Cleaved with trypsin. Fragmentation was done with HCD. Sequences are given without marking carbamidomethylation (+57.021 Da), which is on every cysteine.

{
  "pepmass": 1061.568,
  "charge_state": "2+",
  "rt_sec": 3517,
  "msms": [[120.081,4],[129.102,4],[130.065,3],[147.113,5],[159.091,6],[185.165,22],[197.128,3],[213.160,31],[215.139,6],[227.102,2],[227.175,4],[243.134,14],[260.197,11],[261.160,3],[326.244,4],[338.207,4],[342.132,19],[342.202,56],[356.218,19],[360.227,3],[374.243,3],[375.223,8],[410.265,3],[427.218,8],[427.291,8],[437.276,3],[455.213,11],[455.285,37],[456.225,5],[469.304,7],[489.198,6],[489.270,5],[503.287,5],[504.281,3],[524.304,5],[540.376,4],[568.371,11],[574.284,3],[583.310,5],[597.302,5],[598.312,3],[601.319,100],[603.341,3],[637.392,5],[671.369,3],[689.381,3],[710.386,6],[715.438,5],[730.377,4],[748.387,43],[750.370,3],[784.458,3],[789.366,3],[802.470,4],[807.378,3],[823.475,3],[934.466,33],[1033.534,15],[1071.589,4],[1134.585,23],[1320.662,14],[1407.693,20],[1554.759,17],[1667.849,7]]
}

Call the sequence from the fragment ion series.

For precursor m/z 1061.568 and charge 2+: neutral mass 2121.121 Da.

y ladder, starting at 19.018 for water plus a proton, read from the C-terminus:
y1 147.113: +128.095 = K
y2 260.197: +113.084 = L/I
y3 375.223: +115.026 = D
y5 601.319: +226.096 = a gap that fits E + P (order open)
y6 748.387: +147.068 = F
y7 934.466: +186.079 = W
y8 1033.534: +99.068 = V
y9 1134.585: +101.051 = T
y10 1320.662: +186.077 = W
y11 1407.693: +87.031 = S
y12 1554.759: +147.066 = F
y13 1667.849: +113.090 = L/I
From: last y ion; to: whole peptide (MH+); difference: 454.28 = an unread stretch

b series from the N-terminal end, starting value H+ (1.007):
b2 213.160: +212.153 = a gap that fits L/I + V (order open)
b3 342.202: +129.042 = E
b4 455.285: +113.083 = L/I
b5 568.371: +113.086 = L/I
b6 715.438: +147.067 = F
b7 802.470: +87.032 = S

So far the sequence reads [212.153]ELLFSWTVWF[226.096]DLK, with masses in place of the unread parts. L stands for leucine or isoleucine, which have the same mass.

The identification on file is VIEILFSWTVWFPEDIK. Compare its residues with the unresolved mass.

- VI: calculated 212.152, observed 212.153
- PE: calculated 226.095, observed 226.096
Total: 2121.119 Da calculated, 2121.121 Da from the precursor.

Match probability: 0.99
Peak annotations: 147.113 is y1 | 260.197 is y2 | 375.223 is y3 | 601.319 is y5 | 748.387 is y6 | 934.466 is y7 | 1033.534 is y8 | 1134.585 is y9 | 1320.662 is y10 | 1407.693 is y11 | 1554.759 is y12 | 1667.849 is y13 | 213.160 is b2 | 342.202 is b3 | 455.285 is b4 | 568.371 is b5 | 715.438 is b6 | 802.470 is b7 | 129.102 is y1-H2O | 583.310 is y5-H2O | 730.377 is y6-H2O | 437.276 is b4-H2O | 784.458 is b7-H2O | 1071.589 is b9-H2O | 185.165 is a2 | 427.291 is a4 | 540.376 is a5 | 215.139 is int. IE-CO | 227.102 is int. PE | 227.175 is int. IL | 243.134 is int. IE | 261.160 is int. LF | 338.207 is int. IEI-H2O | 342.132 is int. PED | 356.218 is int. IEI | 374.243 is int. ILF | 455.213 is int. PEDI | 469.304 is int. IEIL | 489.198 is int. FPED | 503.287 is int. EILF | 120.081 is imm(F) | 159.091 is imm(W)